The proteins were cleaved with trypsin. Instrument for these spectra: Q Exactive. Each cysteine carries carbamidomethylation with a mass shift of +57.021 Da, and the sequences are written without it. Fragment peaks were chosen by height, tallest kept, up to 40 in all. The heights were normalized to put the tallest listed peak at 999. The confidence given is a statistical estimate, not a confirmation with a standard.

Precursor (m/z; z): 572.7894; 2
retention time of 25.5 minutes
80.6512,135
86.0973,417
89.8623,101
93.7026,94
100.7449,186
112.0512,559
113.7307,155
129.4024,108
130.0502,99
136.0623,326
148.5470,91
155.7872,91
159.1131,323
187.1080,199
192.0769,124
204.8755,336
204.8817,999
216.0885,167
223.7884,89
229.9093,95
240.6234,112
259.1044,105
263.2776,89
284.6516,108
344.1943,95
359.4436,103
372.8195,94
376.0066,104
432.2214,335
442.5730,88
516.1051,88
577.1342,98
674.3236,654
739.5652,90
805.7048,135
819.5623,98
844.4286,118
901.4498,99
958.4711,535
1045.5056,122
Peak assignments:
674.3236: y6
958.4711: y10
86.0973: L/I immonium
432.2214: y4
159.1131: a2
187.1080: b2
1045.5056: y11
844.4286: y8
259.1044: internal SGGG
901.4498: y9
Peptide candidates:
1) VSGGGINQEAGR | 99%
Modified residues: none | Calculated mass: 1143.5632 Da | Explained intensity: 36% | Cleavages seen: 6 of 11 | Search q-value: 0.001 | Residues the ladder does not order: G5-I6, N7-Q8, E9-R12